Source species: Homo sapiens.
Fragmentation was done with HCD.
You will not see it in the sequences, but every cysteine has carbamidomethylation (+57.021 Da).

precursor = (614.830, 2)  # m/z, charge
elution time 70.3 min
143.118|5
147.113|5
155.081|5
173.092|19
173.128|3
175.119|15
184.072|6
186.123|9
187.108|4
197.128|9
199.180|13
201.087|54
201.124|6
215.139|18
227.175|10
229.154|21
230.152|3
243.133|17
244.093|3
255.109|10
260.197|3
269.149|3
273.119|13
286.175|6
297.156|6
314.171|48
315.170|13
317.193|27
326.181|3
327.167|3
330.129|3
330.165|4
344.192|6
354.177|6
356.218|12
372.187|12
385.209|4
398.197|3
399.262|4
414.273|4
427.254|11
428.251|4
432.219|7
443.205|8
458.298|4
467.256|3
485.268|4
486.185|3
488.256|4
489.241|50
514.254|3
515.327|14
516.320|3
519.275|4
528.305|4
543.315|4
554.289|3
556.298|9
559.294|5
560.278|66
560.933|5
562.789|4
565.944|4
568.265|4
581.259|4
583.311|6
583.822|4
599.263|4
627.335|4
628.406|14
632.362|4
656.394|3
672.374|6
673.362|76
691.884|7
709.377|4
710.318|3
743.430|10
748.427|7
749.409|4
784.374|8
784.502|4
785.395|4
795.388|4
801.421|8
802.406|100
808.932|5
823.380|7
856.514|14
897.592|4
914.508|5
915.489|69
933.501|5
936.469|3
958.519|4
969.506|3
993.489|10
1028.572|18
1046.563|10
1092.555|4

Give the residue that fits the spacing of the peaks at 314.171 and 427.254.
gap=113.083; residue=leucine or isoleucine (L/I); residue mass=113.084

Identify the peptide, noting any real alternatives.
* AEILELAGN(+0.98)AAR, secure

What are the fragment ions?
175.119 → y1
317.193 → y3
432.219 → y4
489.241 → y5
560.278 → y6
673.362 → y7
802.406 → y8
915.489 → y9
1028.572 → y10
201.087 → b2
314.171 → b3
427.254 → b4
556.298 → b5
173.092 → a2
286.175 → a3
399.262 → a4
528.305 → a5
199.180 → IL-28 internal
215.139 → EI-28 internal
227.175 → IL internal
243.133 → EI internal
244.093 → AGN(+0.98) internal
356.218 → EIL internal

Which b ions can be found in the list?
b2, b3, b4 and b5.

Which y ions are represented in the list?
y1, y3, y4, y5, y6, y7, y8, y9 and y10.